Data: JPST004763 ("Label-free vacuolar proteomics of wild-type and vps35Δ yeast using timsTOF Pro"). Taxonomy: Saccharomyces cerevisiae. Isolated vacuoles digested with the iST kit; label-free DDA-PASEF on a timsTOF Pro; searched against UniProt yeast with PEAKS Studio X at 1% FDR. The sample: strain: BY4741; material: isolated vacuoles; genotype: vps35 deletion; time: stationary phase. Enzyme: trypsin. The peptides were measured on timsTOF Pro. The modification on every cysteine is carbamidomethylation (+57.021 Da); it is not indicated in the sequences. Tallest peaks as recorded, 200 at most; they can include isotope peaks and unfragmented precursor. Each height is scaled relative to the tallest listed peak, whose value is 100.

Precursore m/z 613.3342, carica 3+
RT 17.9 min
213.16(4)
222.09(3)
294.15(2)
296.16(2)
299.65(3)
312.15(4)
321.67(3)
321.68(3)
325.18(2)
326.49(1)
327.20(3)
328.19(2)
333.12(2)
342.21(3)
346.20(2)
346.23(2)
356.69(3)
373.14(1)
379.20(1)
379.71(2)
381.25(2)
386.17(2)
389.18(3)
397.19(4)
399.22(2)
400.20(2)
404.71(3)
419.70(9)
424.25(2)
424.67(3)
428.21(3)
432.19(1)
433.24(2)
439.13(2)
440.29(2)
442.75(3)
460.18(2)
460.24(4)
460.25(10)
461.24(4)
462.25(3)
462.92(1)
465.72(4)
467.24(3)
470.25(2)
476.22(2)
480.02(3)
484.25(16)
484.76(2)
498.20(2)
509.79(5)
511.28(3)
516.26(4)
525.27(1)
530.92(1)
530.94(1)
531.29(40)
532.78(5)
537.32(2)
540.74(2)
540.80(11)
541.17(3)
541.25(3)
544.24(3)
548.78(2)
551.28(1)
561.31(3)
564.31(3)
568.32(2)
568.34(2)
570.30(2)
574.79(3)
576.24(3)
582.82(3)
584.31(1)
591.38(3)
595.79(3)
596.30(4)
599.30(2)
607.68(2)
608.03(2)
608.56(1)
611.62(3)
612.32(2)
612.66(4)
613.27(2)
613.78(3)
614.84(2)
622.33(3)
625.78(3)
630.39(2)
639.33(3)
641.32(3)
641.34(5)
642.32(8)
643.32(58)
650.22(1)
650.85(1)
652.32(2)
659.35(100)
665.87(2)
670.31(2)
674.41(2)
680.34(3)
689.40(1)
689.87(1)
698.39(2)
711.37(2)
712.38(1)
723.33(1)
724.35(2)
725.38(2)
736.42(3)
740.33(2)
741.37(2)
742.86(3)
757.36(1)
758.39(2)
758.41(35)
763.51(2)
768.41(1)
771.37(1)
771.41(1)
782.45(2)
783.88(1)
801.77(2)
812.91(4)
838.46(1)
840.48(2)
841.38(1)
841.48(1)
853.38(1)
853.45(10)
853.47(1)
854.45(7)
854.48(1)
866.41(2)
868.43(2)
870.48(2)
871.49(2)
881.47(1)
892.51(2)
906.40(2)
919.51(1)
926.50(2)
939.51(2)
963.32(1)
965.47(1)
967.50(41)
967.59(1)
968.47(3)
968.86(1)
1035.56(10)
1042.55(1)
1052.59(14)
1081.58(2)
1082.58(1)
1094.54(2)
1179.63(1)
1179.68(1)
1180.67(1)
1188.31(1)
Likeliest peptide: GSVYHVPLNIVQADAVR
Estimated confidence: firm, 99%
Mods: none
Formula: C82H132N24O24
Precursor error: -2.1 ppm
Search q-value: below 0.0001
From protein: Myosin-5 (MYO5, Q04439)
Location: 356-372
Measured neutral mass: 1836.981 Da
Matched peaks:
| m/z | ion |
|---|---|
| 213.16 | internal IV |
| 321.67 | y6-NH3++ |
| 328.19 | y3-NH3 |
| 379.71 | y7++ |
| 386.17 | internal QADA |
| 389.18 | b4-H2O |
| 400.20 | internal VYH |
| 424.25 | internal VPLN |
| 440.29 | internal LNIV |
| 460.25 | y4 |
| 484.25 | b9++ |
| 484.76 | y9-NH3++ |
| 531.29 | y5 |
| 540.80 | b10++ |
| 544.24 | b5 |
| 641.34 | y6-H2O |
| 642.32 | y6-NH3 |
| 643.32 | b6 |
| 659.35 | y6 |
| 689.87 | b13++ |
| 758.41 | y7 |
| 838.46 | y15-H2O++ |
| 853.45 | b8 |
| 854.45 | b8 isotope |
| 854.48 | y8-NH3 |
| 871.49 | y8 |
| 939.51 | a9 |
| 967.50 | b9 |
| 1081.58 | y10-NH3 |
| 1082.58 | y10-NH3 isotope |
| 1179.63 | b11 |